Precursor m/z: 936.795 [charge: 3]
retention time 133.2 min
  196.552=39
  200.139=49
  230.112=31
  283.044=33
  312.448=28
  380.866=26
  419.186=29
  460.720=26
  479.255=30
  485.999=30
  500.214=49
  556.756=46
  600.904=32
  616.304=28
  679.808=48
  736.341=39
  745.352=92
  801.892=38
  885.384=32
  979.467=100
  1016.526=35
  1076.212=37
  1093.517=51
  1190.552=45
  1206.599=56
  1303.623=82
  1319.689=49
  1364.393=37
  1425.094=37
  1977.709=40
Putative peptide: C(cam)KDDELTHIYTLILNPDQTYEVK, fairly high
Modifications: carbamidomethylation on C1
Chemical formula: C124H194N30O42S
Theoretical neutral mass: 2807.3688 Da
Explained intensity: 46%
Observed mass: 2807.363 Da
Labelled peaks: y8 (979.467), y9 (1093.517), y10 (1206.599), y11 (1319.689), b8 2+ (500.214), b9 2+ (556.756), b12 2+ (745.352), b13 2+ (801.892), b11-H2O 2+ (679.808), b12-H2O 2+ (736.341), internal QT (230.112)

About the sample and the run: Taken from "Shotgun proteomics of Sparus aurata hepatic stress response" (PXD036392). Organism of origin: Sparus aurata. Experimental condition: material: liver; trial: overcrowding; time: 54 days. Digestion: trypsin. Mass spectrometer used: Q Exactive.